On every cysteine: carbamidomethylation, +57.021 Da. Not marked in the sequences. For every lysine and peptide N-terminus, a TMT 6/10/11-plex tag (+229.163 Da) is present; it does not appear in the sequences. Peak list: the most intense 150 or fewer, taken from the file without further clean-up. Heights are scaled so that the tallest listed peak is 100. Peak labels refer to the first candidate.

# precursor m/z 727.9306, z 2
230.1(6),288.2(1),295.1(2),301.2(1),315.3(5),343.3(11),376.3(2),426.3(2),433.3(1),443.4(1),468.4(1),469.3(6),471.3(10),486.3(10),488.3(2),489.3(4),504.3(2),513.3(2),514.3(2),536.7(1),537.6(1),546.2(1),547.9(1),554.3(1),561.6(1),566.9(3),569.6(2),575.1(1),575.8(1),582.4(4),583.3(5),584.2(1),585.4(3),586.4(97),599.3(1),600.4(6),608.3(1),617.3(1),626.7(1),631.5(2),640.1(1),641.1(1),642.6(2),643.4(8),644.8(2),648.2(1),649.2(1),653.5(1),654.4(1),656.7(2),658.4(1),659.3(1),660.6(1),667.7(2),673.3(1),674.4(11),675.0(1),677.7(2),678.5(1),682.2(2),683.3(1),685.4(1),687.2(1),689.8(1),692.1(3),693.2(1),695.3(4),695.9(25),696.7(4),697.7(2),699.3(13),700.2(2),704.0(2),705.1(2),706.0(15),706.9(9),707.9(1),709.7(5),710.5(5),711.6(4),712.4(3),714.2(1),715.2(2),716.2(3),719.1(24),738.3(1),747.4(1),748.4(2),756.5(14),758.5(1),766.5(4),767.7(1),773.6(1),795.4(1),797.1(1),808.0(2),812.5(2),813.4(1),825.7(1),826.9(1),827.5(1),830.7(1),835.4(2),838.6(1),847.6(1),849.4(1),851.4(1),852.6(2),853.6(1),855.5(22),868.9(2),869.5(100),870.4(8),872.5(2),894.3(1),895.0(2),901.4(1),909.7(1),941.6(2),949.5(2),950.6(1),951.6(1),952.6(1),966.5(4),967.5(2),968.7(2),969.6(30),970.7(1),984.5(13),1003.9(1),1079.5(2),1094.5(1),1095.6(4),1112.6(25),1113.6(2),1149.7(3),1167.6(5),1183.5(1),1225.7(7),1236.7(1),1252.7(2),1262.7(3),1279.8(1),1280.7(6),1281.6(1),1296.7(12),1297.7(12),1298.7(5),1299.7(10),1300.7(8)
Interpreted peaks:
* 315.3 = a1
* 343.3 = b1
* 469.3 = y4-17
* 471.3 = b2
* 486.3 = y4
* 582.4 = y5-18
* 583.3 = y5-17
* 584.2 = y5-17 iso1
* 586.4 = b3
* 600.4 = y5
* 643.4 = b4
* 699.3 = y6
* 700.2 = y6 iso1
* 719.1 = p-18^2+
* 756.5 = b5
* 855.5 = b6
* 869.5 = y8
* 870.4 = y8 iso1
* 966.5 = y9-18
* 969.6 = b7
* 970.7 = b7 iso1
* 984.5 = y9
* 1095.6 = y10-17
* 1112.6 = y10
* 1113.6 = y10 iso1
* 1149.7 = b9-18
* 1167.6 = b9
* 1262.7 = b10-18
* 1280.7 = b10
* 1281.6 = b10 iso1
Peptide: LQDGIVNPTIR
Probability: 99%
Elemental formula: C61[13C]4H112N17[15N]O19; Mass error: +0.7 ppm; Bond coverage: 9 of 10; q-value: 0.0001; Protein match: ATM interactor (ATMIN, O43313); Organism: Homo sapiens; Measured neutral mass: 1453.847 Da; Stretches of unproven order: P8-T9

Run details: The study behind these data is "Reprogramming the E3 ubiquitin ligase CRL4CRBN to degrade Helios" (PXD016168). The sample material stems from Homo sapiens. Sample details: run type: fraction series; strain: Jurkat; material: cells; health: T-cell acute lymphoblastic leukemia cell line; time: 4 hours; tmt channels: vehicle (DMSO) x3, ALV1 1 µM, ALV2 1 µM; fraction: 3. The digestion used trypsin. Tandem mass spectra were obtained on Orbitrap Fusion Lumos by means of CID fragmentation. Fragments were measured at unit resolution, so match them within 0.5 m/z.